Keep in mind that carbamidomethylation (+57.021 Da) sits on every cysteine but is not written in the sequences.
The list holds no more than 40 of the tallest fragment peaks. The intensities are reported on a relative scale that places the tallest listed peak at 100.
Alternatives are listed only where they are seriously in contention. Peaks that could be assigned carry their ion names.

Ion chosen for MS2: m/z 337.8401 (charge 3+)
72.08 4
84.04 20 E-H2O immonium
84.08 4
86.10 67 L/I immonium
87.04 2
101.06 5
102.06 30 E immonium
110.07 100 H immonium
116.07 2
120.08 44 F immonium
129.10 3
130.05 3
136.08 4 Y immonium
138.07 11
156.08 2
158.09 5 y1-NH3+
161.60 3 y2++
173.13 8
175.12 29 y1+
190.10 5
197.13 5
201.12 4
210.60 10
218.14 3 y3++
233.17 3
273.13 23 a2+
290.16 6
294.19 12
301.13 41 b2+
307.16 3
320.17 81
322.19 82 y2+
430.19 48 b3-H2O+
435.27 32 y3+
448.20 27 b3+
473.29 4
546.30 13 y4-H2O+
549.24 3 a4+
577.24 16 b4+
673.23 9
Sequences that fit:
  HYFELFR [firm]
PTMs: none | Precursor mass error: +1.1 ppm | Cleavages seen: 5 of 6 | Measured neutral mass: 1010.498 Da | Order not shown by the fragments: H1-Y2

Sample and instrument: Derived from Arabidopsis thaliana. The sample: strain: Col-0; material: root; treatment: biotin 150 µM, 1 h; extract: streptavidin pull-down of biotinylated proteins. Enzyme used for proteolysis: trypsin. Spectra were acquired on Q Exactive HF. Where isotope peaks gave a fragment's charge, it was converted to its singly charged m/z.